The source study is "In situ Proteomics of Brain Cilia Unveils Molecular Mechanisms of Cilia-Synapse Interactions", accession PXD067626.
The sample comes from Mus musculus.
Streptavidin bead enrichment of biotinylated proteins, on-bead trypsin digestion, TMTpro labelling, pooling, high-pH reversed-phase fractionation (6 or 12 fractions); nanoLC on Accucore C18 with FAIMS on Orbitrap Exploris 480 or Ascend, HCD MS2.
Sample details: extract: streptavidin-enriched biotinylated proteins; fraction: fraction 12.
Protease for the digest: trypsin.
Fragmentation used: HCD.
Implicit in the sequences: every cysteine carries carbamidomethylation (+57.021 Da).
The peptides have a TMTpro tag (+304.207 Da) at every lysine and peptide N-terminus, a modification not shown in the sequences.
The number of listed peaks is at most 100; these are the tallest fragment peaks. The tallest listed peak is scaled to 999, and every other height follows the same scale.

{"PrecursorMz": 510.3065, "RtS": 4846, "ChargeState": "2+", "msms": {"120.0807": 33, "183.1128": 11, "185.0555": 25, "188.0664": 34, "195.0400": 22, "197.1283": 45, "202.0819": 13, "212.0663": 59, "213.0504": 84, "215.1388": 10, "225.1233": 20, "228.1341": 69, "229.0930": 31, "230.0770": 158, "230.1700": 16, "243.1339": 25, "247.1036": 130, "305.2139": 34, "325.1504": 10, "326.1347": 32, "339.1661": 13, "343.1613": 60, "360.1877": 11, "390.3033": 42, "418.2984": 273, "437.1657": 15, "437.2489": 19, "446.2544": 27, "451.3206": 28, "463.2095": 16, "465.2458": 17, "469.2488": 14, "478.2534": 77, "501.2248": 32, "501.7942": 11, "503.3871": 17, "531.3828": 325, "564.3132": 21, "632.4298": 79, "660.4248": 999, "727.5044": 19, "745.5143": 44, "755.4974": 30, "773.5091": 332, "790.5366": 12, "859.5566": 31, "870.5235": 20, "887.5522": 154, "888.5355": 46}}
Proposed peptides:
- LIEINGG (confidence 50%)
- IIELNGG (confidence 50%)
I/L variants: identical fragment masses.
Observed mass: 1018.598 Da
Assignments, assuming the first:
- 247.1036: y3
- 360.1877: y4
- 418.2984: b1
- 531.3828: b2
- 660.4248: b3
- 773.5091: b4
- 887.5522: b5
- 229.0930: y3-H2O
- 230.0770: y3-NH3
- 343.1613: y4-NH3
- 755.4974: b4-H2O
- 870.5235: b5-NH3
- 390.3033: a1
- 503.3871: a2
- 632.4298: a3
- 745.5143: a4
- 859.5566: a5
- 501.7942: precursor-NH3^2
- 215.1388: int. IE-CO
- 225.1233: int. IE-H2O
- 228.1341: int. IN
- 243.1339: int. IE
- 305.2139: tag ion